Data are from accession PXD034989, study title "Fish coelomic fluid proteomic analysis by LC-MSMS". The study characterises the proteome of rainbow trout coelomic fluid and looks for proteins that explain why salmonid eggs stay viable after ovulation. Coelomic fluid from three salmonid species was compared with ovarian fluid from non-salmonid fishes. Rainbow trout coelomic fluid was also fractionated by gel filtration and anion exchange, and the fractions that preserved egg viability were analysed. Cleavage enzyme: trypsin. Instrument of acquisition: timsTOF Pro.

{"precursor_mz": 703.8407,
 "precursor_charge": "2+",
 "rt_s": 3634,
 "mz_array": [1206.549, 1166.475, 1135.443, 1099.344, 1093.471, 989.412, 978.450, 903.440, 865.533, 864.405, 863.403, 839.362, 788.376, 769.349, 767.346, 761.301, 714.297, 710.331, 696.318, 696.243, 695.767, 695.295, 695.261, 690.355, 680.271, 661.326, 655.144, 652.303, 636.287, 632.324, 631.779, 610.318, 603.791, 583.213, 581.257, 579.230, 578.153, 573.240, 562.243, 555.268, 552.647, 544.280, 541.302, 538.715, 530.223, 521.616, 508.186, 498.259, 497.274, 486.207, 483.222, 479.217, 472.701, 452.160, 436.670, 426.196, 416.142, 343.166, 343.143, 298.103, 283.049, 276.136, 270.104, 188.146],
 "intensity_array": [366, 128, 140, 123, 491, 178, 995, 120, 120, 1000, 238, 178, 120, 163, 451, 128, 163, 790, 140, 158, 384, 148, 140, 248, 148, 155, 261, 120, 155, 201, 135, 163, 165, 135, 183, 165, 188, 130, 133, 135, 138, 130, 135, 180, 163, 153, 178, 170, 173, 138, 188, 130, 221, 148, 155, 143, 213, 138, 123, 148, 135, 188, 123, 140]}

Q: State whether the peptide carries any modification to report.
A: Yes, namely carbamidomethylation on C11.

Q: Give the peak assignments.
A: 710.33 y5+, 767.35 y6+ +G, 864.41 y7+ +P, 978.45 y8+ +N, 1093.47 y9+ +D, 1206.55 y10+ +L, 603.79 y10++, 579.23 y4-H2O+

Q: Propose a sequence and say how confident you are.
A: TVLDNPGLDFC(cam)R (very strong, 99%)

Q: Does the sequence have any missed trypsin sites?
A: No, none.

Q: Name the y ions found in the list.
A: y5, y6, y7, y8, y9 and y10.

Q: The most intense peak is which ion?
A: The ion y7+ gives the peak at m/z 864.405; it corresponds to the last 7 residues (PGLDFCR), charge 1+.